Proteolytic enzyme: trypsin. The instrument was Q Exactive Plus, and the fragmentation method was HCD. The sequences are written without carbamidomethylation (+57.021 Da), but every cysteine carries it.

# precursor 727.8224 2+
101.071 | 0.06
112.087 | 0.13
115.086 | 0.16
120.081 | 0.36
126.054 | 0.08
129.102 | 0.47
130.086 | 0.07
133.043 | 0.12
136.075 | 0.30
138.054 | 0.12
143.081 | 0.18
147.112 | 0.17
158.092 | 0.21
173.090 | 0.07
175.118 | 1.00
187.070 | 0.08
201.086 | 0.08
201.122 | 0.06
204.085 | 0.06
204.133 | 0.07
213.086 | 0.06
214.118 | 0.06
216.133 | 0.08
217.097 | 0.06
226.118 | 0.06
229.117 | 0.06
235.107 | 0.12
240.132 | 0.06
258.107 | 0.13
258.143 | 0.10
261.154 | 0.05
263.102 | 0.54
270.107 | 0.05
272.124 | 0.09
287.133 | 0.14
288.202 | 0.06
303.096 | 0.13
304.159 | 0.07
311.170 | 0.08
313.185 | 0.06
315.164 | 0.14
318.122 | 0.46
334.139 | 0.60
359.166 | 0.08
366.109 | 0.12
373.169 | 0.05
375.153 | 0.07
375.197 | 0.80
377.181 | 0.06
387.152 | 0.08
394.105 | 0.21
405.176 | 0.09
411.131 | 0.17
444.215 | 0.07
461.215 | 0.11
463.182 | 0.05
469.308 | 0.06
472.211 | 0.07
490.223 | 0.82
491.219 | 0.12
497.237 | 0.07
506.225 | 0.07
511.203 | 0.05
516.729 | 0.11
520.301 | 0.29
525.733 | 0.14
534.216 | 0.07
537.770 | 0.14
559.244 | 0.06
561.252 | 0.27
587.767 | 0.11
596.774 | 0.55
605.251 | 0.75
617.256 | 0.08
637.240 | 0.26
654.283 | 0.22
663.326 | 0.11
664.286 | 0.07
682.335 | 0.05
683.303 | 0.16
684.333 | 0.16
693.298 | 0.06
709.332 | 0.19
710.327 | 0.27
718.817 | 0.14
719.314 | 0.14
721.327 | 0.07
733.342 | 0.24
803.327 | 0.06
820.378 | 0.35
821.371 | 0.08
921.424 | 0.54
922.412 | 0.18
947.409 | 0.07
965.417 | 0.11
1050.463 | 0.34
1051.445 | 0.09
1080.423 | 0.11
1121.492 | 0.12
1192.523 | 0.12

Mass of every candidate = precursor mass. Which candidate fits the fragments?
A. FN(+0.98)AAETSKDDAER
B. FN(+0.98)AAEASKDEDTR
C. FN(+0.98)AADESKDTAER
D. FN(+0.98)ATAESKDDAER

Option: A; peptide: FN(+0.98)AAETSKDDAER. b and y ions matched to peaks: 21 for A, 16 for B, 13 for C and 16 for D.

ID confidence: confident, 99%
Peak identities:
175.118  y1
490.223  y4
375.197  y3
605.251  y5
334.139  b3
596.774  y11++
263.102  b2
921.424  y8
120.081  immonium F
820.378  y7
1050.463  y9
561.252  y10++
733.342  y6
654.283  y12++
158.092  y1-NH3
143.081  internal AA
115.086  internal AA-CO
525.733  y9++
287.133  y2-NH3
719.314  prec-NH3++
718.817  prec-H2O++
258.107  internal N(+0.98)AA
112.087  immonium R-NH3
1121.492  y10
1192.523  y11
235.107  a2
587.767  y11-H2O++
516.729  y9-H2O++
965.417  b9
461.215  y8++
405.176  b4
272.124  internal AAE
201.086  internal AE
187.070  internal N(+0.98)A
617.256  b6-H2O
387.152  internal N(+0.98)AAE
216.133  internal SK
173.090  internal AE-CO
472.211  y4-H2O
304.159  y2
947.409  b9-H2O
506.225  a5
534.216  b5
377.181  a4
373.169  internal AAET